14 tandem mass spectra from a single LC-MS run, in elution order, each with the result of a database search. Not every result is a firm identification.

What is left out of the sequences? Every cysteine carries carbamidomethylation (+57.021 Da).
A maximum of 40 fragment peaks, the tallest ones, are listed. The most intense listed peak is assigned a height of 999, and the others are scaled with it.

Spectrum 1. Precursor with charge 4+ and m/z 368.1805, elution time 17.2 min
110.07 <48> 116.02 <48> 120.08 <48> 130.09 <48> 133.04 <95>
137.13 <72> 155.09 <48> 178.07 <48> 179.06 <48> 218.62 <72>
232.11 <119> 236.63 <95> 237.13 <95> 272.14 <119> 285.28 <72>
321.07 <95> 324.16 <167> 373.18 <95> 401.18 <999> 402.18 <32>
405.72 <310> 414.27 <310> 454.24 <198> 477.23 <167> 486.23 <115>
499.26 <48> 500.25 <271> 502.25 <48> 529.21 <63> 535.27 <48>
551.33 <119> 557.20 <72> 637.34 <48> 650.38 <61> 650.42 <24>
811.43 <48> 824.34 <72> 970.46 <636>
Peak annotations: y1-NH3 = 130.09, imm(C(cam)) = 133.04, b2 = 272.14, int. CC = 321.07, y8+++ = 324.16, a3 = 373.18, b3 = 401.18, y7++ = 405.72, y4 = 414.27, y8-NH3++ = 477.23, b4 = 500.25, y9++ = 535.27, y5 = 551.33, int. CCVH = 557.20, y8 = 970.46
Suggested sequence: RDEVCCVHPGLK
Conf.: 99%
Monoisotopic mass: 1468.6915 Da; Bond coverage: 6 of 11; Residues whose order the peaks leave open: R1-D2, C6-V7, P9-K12

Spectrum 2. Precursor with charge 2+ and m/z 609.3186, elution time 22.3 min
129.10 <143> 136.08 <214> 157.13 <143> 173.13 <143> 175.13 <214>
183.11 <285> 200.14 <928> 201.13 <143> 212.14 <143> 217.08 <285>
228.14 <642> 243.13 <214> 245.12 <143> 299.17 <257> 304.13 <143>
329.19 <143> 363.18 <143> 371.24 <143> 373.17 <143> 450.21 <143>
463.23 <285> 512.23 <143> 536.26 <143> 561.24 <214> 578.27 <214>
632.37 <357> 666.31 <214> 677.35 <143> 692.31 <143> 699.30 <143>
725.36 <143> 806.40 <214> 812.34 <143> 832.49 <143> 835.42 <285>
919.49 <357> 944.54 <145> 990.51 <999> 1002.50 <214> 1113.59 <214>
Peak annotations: a2 = 200.14, b2 = 228.14, b3 = 299.17, y3 = 363.18, y4 = 450.21, y5-NH3 = 561.24, y5 = 578.27, y6 = 677.35, y7 = 806.40, y8 = 919.49, y9 = 990.51
Suggested sequence: NIAIEVQSESK
Conf.: 90%
Monoisotopic mass: 1216.6299 Da; Bond coverage: 7 of 10; Residues whose order the peaks leave open: N1-I2, E9-K11

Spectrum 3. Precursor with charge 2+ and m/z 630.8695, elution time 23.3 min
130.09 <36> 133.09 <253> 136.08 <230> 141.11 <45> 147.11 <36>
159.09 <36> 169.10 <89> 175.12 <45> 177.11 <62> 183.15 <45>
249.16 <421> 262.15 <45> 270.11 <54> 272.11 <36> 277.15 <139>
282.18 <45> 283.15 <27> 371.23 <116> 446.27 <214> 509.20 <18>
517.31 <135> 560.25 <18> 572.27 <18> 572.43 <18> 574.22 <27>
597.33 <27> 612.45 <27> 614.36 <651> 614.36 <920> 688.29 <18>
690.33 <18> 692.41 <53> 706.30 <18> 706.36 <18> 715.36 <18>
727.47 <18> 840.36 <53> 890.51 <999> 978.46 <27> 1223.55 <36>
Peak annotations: no ion series assigned
Suggested sequence: not identified

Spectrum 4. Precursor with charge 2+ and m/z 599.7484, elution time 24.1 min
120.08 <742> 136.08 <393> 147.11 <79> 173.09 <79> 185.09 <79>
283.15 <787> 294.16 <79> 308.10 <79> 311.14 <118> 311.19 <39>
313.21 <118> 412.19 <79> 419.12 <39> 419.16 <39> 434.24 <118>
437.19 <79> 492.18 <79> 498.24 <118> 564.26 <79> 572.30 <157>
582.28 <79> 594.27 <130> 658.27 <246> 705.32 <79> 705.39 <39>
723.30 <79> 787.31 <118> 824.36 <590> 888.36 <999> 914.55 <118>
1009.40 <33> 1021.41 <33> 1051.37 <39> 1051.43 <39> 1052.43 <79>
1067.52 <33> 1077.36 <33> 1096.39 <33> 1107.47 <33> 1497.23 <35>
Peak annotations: imm(F) = 120.08, imm(Y) = 136.08, y1 = 147.11, a2 = 283.15, y2 = 294.16, b2 = 311.14, b3 = 412.19, y4 = 498.24, y5 = 658.27, y6 = 787.31, y7-CH4SO = 824.36, y7 = 888.36, y8 = 1051.43
Suggested sequence: FYTECFGM[Oxidation]K
Conf.: 99%
Monoisotopic mass: 1197.4835 Da; Bond coverage: 7 of 8; Residues whose order the peaks leave open: F6-G7

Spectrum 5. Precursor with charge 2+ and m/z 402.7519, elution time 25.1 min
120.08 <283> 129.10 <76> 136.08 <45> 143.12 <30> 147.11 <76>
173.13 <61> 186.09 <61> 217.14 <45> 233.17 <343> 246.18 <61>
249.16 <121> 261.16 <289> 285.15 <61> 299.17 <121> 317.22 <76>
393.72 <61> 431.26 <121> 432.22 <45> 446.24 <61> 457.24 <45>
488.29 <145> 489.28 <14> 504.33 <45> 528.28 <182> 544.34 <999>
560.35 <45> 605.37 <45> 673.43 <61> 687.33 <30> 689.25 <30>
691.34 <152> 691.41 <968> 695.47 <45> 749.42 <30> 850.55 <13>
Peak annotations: imm(F) = 120.08, y1-H2O = 129.10, y1 = 147.11, int. NA = 186.09, a2 = 233.17, y2 = 246.18, b2 = 261.16, int. LNA = 299.17, y3 = 317.22, y4 = 431.26, int. FLNA = 446.24, b4 = 488.29, y5 = 544.34, y6 = 691.41
Suggested sequence: IFLNAVK
Conf.: 98%
Monoisotopic mass: 803.4905 Da; Bond coverage: 6 of 6; Residues whose order the peaks leave open: none

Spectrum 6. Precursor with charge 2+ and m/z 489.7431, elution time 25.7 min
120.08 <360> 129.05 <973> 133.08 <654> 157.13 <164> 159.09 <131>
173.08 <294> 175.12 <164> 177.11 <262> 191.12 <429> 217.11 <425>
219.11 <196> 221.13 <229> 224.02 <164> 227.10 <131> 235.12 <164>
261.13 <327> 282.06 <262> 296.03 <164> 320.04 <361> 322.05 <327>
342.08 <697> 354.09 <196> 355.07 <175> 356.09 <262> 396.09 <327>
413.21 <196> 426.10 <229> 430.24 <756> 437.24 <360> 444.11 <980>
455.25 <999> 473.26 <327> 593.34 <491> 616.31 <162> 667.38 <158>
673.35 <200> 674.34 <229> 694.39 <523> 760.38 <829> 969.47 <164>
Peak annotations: imm(F) = 120.08, imm(W) = 159.09, y1 = 175.12, a2 = 191.12, b2 = 219.11, y4-NH3 = 413.21, y4 = 430.24, y5 = 616.31, y6 = 673.35, y7 = 760.38
Suggested sequence: AFSGWPGTR
Conf.: 90%
Monoisotopic mass: 977.4719 Da; Bond coverage: 5 of 8; Residues whose order the peaks leave open: A1-F2, P6-T8

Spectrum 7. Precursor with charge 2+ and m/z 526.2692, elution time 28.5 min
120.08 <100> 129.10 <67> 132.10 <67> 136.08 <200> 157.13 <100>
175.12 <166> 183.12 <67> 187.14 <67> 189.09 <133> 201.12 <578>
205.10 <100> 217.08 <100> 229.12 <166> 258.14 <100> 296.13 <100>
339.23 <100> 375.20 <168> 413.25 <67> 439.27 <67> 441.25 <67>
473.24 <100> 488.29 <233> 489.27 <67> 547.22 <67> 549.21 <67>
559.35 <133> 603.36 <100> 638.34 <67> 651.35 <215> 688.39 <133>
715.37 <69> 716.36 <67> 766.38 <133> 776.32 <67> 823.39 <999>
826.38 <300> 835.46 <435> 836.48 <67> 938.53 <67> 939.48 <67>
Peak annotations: no ion series assigned
Suggested sequence: unassigned

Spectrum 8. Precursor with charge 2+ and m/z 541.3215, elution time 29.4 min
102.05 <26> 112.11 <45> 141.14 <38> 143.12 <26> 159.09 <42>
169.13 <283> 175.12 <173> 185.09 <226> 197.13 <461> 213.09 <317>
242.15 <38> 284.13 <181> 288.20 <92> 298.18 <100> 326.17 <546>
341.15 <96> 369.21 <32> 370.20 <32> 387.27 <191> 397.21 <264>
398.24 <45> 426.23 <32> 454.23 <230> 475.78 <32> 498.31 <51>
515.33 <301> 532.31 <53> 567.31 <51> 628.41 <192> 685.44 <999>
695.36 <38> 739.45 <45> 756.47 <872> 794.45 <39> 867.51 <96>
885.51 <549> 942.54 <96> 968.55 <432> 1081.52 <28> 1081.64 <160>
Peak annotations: y1 = 175.12, a2 = 197.13, y2 = 288.20, a3 = 298.18, b3 = 326.17, a4 = 369.21, y3 = 387.27, b4 = 397.21, int. GLQV = 398.24, a5 = 426.23, b5 = 454.23, y4-NH3 = 498.31, y4 = 515.33, p-H2O++ = 532.31, b6 = 567.31, y5 = 628.41, y6 = 685.44, y7-NH3 = 739.45, y7 = 756.47, b8 = 794.45, p = 1081.64
Suggested sequence: [Gln->pyro-Glu]-QLTAGLQVLR
Conf.: 70%

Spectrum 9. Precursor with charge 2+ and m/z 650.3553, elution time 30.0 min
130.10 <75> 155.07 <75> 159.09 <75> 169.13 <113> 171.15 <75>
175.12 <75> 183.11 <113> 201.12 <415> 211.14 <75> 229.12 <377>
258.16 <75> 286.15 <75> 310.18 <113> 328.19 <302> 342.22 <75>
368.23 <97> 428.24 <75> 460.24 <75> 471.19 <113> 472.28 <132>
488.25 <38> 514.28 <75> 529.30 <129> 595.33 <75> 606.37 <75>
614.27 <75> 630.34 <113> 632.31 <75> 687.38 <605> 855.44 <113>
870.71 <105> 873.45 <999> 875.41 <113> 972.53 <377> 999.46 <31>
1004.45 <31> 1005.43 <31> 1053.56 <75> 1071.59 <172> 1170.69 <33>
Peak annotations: imm(W) = 159.09, y1 = 175.12, a2 = 201.12, int. PL = 211.14, b2 = 229.12, b3-H2O = 310.18, b3 = 328.19, y3-NH3 = 368.23, y4 = 472.28, y5 = 529.30, b5-H2O = 595.33, y7 = 687.38, y8-H2O = 855.44, y8 = 873.45, y9 = 972.53, y10 = 1071.59
Suggested sequence: EVVVWGTGSPLR
Conf.: 99%
Monoisotopic mass: 1298.6983 Da; Bond coverage: 7 of 11; Residues whose order the peaks leave open: E1-V2, G6-T7, S9-L11

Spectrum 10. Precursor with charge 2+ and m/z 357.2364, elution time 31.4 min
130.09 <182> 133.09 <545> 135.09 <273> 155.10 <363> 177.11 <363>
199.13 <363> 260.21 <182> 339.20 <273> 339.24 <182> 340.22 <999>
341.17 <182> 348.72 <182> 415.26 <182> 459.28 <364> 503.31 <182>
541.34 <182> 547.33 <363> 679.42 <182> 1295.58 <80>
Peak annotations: no ion series assigned
Suggested sequence: unknown

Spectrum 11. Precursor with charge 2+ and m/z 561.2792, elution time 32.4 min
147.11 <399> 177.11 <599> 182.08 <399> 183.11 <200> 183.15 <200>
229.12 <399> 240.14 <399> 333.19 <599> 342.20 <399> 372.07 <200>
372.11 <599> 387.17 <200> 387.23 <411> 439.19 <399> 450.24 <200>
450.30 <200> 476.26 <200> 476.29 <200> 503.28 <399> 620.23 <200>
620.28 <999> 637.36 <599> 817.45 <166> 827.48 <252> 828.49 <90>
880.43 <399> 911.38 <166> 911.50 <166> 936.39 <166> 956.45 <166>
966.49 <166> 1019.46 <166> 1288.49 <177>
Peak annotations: no ion series assigned
Suggested sequence: unidentified

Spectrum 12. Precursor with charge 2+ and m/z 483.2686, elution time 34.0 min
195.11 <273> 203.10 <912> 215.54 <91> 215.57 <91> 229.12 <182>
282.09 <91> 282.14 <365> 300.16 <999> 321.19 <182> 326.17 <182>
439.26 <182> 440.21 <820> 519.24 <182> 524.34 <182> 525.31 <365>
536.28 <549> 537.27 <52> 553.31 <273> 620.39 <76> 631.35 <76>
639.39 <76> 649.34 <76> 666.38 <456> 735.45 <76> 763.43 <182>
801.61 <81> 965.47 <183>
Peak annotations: no ion series assigned
Suggested sequence: unknown

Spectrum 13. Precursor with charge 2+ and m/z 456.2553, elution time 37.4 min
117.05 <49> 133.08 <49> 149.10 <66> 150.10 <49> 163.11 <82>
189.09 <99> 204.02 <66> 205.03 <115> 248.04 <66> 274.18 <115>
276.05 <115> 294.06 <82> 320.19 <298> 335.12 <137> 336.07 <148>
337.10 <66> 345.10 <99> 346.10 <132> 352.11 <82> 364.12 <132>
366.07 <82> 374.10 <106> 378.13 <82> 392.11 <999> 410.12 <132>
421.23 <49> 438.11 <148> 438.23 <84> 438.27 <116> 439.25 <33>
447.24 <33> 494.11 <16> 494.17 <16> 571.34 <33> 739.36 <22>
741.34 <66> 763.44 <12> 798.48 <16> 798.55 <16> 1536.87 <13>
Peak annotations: no ion series assigned
Suggested sequence: no reliable match

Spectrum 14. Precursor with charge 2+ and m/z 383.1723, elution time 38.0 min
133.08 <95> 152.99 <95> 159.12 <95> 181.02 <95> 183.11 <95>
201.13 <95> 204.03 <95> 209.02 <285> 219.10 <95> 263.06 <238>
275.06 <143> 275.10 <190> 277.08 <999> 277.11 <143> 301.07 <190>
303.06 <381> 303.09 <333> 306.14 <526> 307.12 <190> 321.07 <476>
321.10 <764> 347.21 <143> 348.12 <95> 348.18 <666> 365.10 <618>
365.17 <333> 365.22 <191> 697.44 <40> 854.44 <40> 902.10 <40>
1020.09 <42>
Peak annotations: no ion series assigned
Suggested sequence: unidentified

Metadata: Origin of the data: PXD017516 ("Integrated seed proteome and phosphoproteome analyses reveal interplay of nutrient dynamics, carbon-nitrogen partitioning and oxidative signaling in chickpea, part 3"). Species: Cicer arietinum. Phosphoproteome study of chickpea seeds across three sequential developmental phases (nutrient synthesis, accumulation and utilization), spanning the photoheterotrophic developing seed to mature and germinating seeds. TiO2-enriched phosphopeptides from each phase were analysed in triplicate. The peptides come from proteins digested with trypsin. Source instrument: TripleTOF 6600.